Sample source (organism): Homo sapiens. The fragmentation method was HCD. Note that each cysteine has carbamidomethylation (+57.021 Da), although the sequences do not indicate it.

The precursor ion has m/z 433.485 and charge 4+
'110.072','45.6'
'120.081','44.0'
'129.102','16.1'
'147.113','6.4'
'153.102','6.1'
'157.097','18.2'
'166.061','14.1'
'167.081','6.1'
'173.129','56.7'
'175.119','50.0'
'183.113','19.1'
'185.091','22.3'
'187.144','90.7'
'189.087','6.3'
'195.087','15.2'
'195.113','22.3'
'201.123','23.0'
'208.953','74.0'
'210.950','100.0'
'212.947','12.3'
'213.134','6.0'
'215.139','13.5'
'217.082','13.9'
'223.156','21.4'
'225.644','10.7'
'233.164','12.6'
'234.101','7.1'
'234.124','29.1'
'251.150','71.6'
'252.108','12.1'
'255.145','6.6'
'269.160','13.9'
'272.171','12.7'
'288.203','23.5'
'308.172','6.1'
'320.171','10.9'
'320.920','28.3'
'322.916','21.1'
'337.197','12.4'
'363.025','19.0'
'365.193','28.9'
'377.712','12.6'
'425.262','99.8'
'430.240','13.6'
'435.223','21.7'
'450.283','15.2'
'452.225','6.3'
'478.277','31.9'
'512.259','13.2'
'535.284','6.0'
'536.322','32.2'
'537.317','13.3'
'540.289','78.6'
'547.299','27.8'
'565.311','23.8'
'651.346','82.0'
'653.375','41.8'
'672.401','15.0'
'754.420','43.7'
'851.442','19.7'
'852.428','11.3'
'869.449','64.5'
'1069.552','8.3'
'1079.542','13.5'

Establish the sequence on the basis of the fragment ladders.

The uncharged mass of the precursor at m/z 433.485 (4+) is 1729.911 Da.

y series | from C-terminus | start H2O + H+ (19.018):
y1 175.119: +156.101 = R
y2 288.203: +113.084 = L/I
y3 425.262: +137.059 = H
y4 540.289: +115.027 = D
y5 653.375: +113.086 = L/I
y6 754.420: +101.045 = T
y7 869.449: +115.029 = D
Mass difference, last y ion to MH+: 861.47 = a gap (residues unknown)

b series | from N-terminus | start H+ (1.007):
b2 251.150: +250.143 = possibly H + L/I (order not shown)
b3 308.172: +57.022 = G
b4 365.193: +57.021 = G
b5 478.277: +113.084 = L/I
b6 565.311: +87.034 = S

Between the cleavages of b 565.311 and y 869.449, by the precursor mass: 297.17 = a gap (residues unknown)

These singly charged ions give only part of the sequence: [250.143 Da]GGLS[297.17 Da]DTLDHLR. L = Leu or Ile.

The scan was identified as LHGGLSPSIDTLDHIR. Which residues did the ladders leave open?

- LH: calculated 250.143, observed 250.143
- PSI: calculated 297.169, observed 297.17
Peptide mass: 1729.911 Da (calculated).

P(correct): 99%
Fragment matches:
ion	m/z
immonium H	110.072
int(SP-CO)	157.097
int(SP-H2O)	167.081
int(LS-CO)	173.129
y1+	175.119
int(LS-H2O)	183.113
int(SP)	185.091
int(TL-CO)	187.144
int(DT-CO)	189.087
int(HG)	195.087
int(LS)	201.123
y3++	213.134
int(TL)	215.139
int(DT)	217.082
a2+	223.156
b2+	251.150
int(HGG)	252.108
y2+	288.203
b3+	308.172
a4+	337.197
b4+	365.193
y6++	377.712
y3+	425.262
y7++	435.223
a5+	450.283
b5+	478.277
y9++	535.284
a6+	537.317
y4+	540.289
b6-H2O+	547.299
b6+	565.311
y5+	653.375
y6+	754.420
y7-H2O+	851.442
y7-NH3+	852.428
y7+	869.449